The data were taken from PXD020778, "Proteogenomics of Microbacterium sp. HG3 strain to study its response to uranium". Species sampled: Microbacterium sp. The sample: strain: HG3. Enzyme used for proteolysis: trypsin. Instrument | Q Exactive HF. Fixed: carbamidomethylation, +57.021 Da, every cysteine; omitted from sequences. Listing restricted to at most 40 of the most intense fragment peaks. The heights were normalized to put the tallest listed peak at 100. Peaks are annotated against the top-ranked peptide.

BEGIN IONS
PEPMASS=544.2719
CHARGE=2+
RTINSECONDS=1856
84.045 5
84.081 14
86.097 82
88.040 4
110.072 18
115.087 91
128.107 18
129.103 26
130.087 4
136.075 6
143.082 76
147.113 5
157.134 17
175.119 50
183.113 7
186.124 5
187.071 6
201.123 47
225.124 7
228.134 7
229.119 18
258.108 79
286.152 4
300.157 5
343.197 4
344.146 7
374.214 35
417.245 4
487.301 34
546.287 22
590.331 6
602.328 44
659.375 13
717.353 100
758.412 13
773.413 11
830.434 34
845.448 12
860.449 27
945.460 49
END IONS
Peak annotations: immonium Q-NH3 = 84.045; immonium L/I = 86.097; immonium D = 88.040; a2 = 115.087; b2 = 143.082; y1 = 175.119; int(AD) = 187.071; int(DL-CO) = 201.123; int(DL) = 229.119; b3 = 258.108; y2-NH3 = 286.152; int(ADL) = 300.157; int(DLD) = 344.146; y3 = 374.214; y4 = 487.301; y5 = 602.328; y6 = 717.353; y7 = 830.434; y8 = 945.460
Call: AADLDDIAQR
Conf.: near certain, 99%
Modifications: none
Chemical formula: C44H74N14O18
Theoretical neutral mass: 1086.5306 Da
Explained intensity: 76%
Precursor neutral mass: 1086.529 Da
Order not shown by the fragments: A8-Q9
Probable co-eluting peptide: AGVSNIEIER (2+, m/z 544.29): b3 = 228.134; y3 = 417.245; y4 = 546.287; y5 = 659.375; y6 = 773.413; y7 = 860.449